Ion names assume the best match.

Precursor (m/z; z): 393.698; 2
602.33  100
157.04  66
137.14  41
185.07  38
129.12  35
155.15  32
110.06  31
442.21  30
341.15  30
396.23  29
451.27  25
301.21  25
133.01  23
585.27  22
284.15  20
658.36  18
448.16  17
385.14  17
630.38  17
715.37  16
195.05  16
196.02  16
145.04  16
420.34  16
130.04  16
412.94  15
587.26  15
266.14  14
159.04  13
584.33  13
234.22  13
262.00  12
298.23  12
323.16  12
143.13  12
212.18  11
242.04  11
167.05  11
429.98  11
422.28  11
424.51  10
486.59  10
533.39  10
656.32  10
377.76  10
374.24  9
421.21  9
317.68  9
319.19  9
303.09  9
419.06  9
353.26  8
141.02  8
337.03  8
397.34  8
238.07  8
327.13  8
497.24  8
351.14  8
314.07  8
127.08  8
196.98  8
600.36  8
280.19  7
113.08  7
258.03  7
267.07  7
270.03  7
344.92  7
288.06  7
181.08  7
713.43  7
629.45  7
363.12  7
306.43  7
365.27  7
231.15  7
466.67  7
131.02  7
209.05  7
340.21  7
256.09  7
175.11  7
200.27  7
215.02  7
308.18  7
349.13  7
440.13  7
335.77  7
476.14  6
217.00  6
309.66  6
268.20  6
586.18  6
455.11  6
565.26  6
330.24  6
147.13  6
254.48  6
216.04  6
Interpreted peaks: y5 (602.33) | a2 (157.04) | y1-H2O (137.14) | b2 (185.07) | y1 (155.15) | y4 (442.21) | y3 (341.15) | y5-NH3 (585.27) | y2 (284.15) | y6 (715.37) | y2-H2O (266.14) | y3-H2O (323.16) | b2-H2O (167.05) | b3-H2O (327.13) | y5-NH3 isotope (586.18)
Leading candidate: ALC(+57.02)TGEK(+8.01) - 0.99
Formula: C25[13C]6H55N7[15N]2O12S
Calculated monoisotopic mass: 785.3833 Da
Neutral mass: 785.381 Da
Residues the ladder does not order: none

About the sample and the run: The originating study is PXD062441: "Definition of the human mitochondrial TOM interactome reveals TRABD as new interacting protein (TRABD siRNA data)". The material is from Homo sapiens. Recorded for this sample: strain: HEK293 Flp-In T-REx; material: whole cell lysate; medium: SILAC DMEM high glucose with 10% dialyzed FBS; time: 72 h after siRNA transfection; silac mix: TRABD siRNA versus non-targeting siRNA. Protease: trypsin. For these measurements the instrument was Orbitrap Ascend and fragmentation was done by HCD. Fragment tolerance: 0.5 m/z.